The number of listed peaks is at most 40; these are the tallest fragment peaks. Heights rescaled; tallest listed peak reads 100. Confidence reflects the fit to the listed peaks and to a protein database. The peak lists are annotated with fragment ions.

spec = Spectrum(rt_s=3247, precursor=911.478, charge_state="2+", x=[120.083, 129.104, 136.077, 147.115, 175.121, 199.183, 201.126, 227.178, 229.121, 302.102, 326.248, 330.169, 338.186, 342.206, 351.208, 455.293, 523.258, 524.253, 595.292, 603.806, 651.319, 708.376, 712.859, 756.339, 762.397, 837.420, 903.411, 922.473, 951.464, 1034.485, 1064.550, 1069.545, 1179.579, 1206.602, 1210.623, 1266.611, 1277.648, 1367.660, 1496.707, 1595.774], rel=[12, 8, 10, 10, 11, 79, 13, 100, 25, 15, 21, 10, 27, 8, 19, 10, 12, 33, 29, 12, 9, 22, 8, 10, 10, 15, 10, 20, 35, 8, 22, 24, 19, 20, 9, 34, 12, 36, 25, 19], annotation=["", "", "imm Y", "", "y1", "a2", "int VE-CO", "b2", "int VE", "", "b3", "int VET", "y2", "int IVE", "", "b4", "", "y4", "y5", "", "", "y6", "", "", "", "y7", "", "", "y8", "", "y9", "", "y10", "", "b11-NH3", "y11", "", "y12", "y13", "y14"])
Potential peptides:
- LIVETSDLNELAGEYR (0.99)
Modified residues: none | Share of listed intensity explained: 74% | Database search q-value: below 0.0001 | Observed mass: 1820.941 Da | Stretches of unproven order: G13-E14

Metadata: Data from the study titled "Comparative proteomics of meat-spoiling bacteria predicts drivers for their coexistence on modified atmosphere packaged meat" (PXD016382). Recorded for this sample: material: bacterial cells; medium: meat simulation medium; time: exponential growth phase. The digestion used trypsin. Spectra were recorded on Q Exactive HF-X using HCD fragmentation.